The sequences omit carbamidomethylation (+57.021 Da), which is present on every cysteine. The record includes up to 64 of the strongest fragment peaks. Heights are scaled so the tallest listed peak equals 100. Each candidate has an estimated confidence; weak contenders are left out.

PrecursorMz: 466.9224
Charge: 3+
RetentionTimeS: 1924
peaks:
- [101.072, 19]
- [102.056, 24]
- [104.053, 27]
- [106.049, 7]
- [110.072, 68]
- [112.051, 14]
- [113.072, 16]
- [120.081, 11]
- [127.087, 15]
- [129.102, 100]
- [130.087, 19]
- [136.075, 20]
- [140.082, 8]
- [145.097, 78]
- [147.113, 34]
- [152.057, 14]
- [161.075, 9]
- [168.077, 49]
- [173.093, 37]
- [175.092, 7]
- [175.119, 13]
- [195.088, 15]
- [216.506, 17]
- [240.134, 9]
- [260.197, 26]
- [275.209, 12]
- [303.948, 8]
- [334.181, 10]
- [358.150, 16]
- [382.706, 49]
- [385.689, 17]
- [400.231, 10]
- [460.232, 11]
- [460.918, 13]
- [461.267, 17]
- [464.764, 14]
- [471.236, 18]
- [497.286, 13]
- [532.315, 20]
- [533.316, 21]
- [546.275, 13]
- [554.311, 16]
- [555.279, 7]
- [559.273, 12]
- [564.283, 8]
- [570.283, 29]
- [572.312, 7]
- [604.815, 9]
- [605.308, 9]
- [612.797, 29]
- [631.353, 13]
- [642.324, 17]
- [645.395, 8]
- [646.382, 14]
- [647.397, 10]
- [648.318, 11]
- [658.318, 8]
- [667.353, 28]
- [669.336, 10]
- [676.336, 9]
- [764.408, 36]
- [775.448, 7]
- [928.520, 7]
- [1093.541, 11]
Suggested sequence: HGYIPGKN(deam)RDLK (confidence 80%) or HGYIPGKNR(cit)DLK (confidence 10%)
Protein: Coronin-1C (Coro1c, Q9WUM4)
Organism: Mus musculus
Marked peaks under the best match: {"y1-H2O": 129.102, "immonium H": 110.072, "y1": 147.113, "b10++": 570.283, "y2": 260.197, "immonium Y": 136.075, "y1-NH3": 130.087, "b4": 471.236, "b3": 358.150, "b2": 195.088, "y8++": 464.764, "y11++": 631.353, "p-H2O+++": 460.918, "internal-PGKN(deam)RD": 669.336, "internal-KN(deam)R": 400.231, "y8": 928.520}

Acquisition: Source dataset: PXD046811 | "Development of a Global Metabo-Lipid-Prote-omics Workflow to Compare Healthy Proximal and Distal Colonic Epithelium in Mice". The specimen is from Mus musculus. Conditions of this sample: genotype: wild type; health: healthy. The protease here was trypsin. Precursors were fragmented using HCD; instrument: Q Exactive HF-X.